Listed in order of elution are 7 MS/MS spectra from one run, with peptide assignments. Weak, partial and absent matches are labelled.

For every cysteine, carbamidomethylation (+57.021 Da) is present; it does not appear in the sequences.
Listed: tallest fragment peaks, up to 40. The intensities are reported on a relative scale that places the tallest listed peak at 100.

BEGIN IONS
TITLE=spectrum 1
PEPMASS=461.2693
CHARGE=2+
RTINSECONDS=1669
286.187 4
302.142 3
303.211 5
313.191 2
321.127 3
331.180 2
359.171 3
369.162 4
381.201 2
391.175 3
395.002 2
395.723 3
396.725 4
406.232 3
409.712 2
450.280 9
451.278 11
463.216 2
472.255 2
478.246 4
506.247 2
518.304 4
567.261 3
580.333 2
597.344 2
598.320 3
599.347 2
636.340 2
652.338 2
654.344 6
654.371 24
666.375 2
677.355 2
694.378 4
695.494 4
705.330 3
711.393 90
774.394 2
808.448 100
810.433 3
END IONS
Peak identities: y(7) (808.448) | y(6) (711.393) | y(5) (654.371) | y(3) (450.280) | y(2) (303.211) | y(6)-NH3 (694.378) | y(2)-NH3 (286.187) | internal PGGF (359.171) | y(4)-NH3 (580.333) | b(5) (472.255) | y(4) (597.344)
Peptide: IPGGFFKR, probability 99%
Theoretical neutral mass: 920.5232 Da
Precursor error: +0.9 ppm
Backbone bonds with an ion: 6 of 7
Observed mass: 920.524 Da

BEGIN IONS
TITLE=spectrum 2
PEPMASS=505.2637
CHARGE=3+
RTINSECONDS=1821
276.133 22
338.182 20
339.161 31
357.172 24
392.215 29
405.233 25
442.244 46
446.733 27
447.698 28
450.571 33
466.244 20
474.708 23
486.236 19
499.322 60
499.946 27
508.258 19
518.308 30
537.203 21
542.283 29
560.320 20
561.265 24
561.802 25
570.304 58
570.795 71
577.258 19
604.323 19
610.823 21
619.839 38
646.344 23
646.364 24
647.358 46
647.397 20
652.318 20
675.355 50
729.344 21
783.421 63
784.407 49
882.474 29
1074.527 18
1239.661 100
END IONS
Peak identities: y(6) (783.421) | y(10)++ (570.304) | y(12)-NH3++ (675.355) | y(11)++ (619.839) | y(6)++ (392.215) | y(7) (882.474) | y(5) (646.344) | b(2) (276.133) | y(11)-H2O++ (610.823) | b(5)-NH3 (486.236) | internal HELQ (508.258)
Peptide: FQVGAEVHELQTR, probability 90%
Theoretical neutral mass: 1512.7685 Da
Precursor error: +0.5 ppm
Backbone bonds with an ion: 5 of 12
Observed mass: 1512.769 Da

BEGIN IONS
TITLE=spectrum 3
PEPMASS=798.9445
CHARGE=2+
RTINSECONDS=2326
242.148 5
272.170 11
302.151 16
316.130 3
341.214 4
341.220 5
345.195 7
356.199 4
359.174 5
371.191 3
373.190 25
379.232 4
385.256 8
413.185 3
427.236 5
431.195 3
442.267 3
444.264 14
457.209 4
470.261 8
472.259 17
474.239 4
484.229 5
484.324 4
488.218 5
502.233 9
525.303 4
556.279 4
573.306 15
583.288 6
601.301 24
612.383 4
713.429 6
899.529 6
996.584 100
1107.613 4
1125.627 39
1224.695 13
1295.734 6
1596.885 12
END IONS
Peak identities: y(9) (996.584) | y(10) (1125.627) | b(4) (373.190) | b(6) (601.301) | b(5) (472.259) | b(3) (302.151) | a(6) (573.306) | a(5) (444.264) | y(11) (1224.695) | precursor (1596.885) | y(2) (272.170) | y(3) (385.256) | a(4) (345.195) | y(12) (1295.734) | y(6) (713.429) | b(6)-H2O (583.288) | y(8) (899.529) | internal GLA (242.148) | internal QVI (341.220) | y(4) (484.324) | y(10)-H2O (1107.613) | y(5) (612.383) | internal TQVI (442.267)
Peptide: MGLAVEPVSTQVIPR, probability 99%
Theoretical neutral mass: 1595.8705 Da
Precursor error: +2.5 ppm
Backbone bonds with an ion: 10 of 14
Observed mass: 1595.874 Da

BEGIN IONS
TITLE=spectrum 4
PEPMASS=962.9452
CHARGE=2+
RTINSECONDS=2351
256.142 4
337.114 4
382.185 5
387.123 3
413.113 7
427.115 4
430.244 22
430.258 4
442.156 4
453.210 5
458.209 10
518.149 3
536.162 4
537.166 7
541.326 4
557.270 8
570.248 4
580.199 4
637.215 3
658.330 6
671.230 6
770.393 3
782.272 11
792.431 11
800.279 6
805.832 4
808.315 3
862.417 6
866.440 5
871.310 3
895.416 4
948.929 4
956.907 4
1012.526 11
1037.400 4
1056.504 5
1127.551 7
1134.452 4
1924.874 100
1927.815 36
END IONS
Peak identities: precursor (1924.874) | y(3) (430.244) | y(8) (1012.526) | y(6) (792.431) | b(7)-H2O (782.272) | b(7) (800.279) | b(5) (536.162) | b(5)-H2O (518.149)
Peptide: SDSDMYTLGYSFKPWK, probability 90%
Theoretical neutral mass: 1923.8713 Da
Precursor error: +2.4 ppm
Backbone bonds with an ion: 5 of 15
Observed mass: 1923.876 Da

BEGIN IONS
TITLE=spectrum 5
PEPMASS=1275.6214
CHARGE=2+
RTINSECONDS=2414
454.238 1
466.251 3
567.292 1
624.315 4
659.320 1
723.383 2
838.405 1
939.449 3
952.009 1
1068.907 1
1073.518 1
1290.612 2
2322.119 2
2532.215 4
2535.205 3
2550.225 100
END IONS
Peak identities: precursor (2550.225) | y(6) (624.315) | y(9) (939.449) | y(7) (723.383) | y(24) (2322.119) | y(5) (567.292) | y(8) (838.405)
Peptide: LDWGSVTQNAGPAGGSITDVGTFSGR, probability 60%
Observed mass: 2549.228 Da

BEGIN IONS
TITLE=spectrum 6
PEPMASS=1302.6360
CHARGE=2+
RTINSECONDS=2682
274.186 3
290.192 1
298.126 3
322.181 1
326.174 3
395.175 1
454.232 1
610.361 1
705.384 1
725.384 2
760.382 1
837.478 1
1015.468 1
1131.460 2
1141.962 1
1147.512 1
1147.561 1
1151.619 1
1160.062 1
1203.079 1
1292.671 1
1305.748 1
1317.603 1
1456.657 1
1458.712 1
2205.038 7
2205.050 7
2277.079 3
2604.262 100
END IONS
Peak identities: precursor (2604.262) | y(21) (2205.050) | y(2) (274.186) | b(7) (725.384) | b(6) (610.361) | b(13) (1151.619) | y(6) (760.382) | b(15) (1458.712)
Peptide: LSAQPLDGGGVGVFCADVTEIEDVR, probability 90%
Theoretical neutral mass: 2603.2537 Da
Precursor error: +1.4 ppm
Backbone bonds with an ion: 7 of 24
Observed mass: 2603.257 Da

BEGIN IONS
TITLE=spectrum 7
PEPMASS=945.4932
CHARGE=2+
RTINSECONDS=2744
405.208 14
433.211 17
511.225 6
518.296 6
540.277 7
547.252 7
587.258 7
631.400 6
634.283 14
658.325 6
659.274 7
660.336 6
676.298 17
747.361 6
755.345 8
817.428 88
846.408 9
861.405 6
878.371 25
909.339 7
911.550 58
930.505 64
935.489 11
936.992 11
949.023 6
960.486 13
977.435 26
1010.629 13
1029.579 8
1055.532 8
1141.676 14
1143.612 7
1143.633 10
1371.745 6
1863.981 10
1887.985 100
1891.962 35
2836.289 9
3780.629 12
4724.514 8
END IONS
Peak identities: y(7) (817.428) | y(8) (930.505) | y(3) (405.208) | b(7) (634.283) | b(10) (960.486) | precursor-NH3++ (936.992) | b(11)-H2O (1055.532) | y(9) (1029.579) | y(10) (1143.612) | y(4) (518.296) | b(8) (747.361) | b(9) (861.405) | y(12) (1371.745)
Peptide: GGVSAFDLNVLPMAITER, probability 90%
Theoretical neutral mass: 1888.9717 Da
Precursor error: +0.1 ppm
Backbone bonds with an ion: 8 of 17
Observed mass: 1888.972 Da
Looks chimeric with: FGLDGGEAMVPALEQIIK/2 at m/z 944.50, with b(4) (433.211) | b(6) (547.252) | b(7) (676.298) | b(9) (878.371) | y(8) (911.550) | b(10) (977.435) | y(9) (1010.629)

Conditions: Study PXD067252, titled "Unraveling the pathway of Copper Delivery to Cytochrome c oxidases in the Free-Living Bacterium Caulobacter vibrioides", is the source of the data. Biological source: Caulobacter vibrioides NA1000. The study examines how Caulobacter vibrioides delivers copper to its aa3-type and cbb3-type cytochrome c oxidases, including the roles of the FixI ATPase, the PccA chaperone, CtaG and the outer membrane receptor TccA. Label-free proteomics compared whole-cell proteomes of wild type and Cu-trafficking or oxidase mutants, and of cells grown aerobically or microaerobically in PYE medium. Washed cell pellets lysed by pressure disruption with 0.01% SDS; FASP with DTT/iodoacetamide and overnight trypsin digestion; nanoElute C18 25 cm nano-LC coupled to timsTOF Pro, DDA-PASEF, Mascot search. Sample details: strain: NA1000; material: whole cells. Protease used: trypsin. Data were collected on timsTOF Pro.